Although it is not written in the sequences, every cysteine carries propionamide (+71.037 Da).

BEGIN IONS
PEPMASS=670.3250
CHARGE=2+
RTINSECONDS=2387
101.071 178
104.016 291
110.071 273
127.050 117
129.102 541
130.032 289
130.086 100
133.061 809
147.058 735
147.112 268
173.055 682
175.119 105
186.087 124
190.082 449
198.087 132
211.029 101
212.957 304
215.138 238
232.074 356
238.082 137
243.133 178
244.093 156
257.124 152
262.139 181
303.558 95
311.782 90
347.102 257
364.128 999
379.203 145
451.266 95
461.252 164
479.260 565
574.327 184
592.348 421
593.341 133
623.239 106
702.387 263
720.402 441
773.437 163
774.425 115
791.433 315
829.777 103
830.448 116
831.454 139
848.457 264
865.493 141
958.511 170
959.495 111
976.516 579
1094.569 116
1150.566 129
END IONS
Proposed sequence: EIVHLQAGQCGN (possible) / EIVHIQAGQCGN (possible)
The sequence fits with Ile and with Leu.
Annotated peaks for the leading candidate: 101.071 immonium Q; 110.071 immonium H; 133.061 y1; 173.055 y2-NH3; 186.087 GQ internal; 190.082 y2; 215.138 a2; 232.074 CG internal; 243.133 b2; 257.124 QAG internal; 347.102 y3-NH3; 364.128 y3; 451.266 a4; 461.252 b4-H2O; 479.260 b4; 592.348 b5; 702.387 b6-H2O; 720.402 b6; 773.437 b7-H2O; 791.433 b7; 830.448 b8-H2O; 848.457 b8; 958.511 b9-H2O; 959.495 b9-NH3; 976.516 b9; 1150.566 b10

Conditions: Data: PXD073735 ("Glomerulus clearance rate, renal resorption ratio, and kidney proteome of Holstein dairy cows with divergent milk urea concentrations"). Sampled organism(s): Bos taurus. enzyme=trypsin. Spectrometer: Q Exactive HF.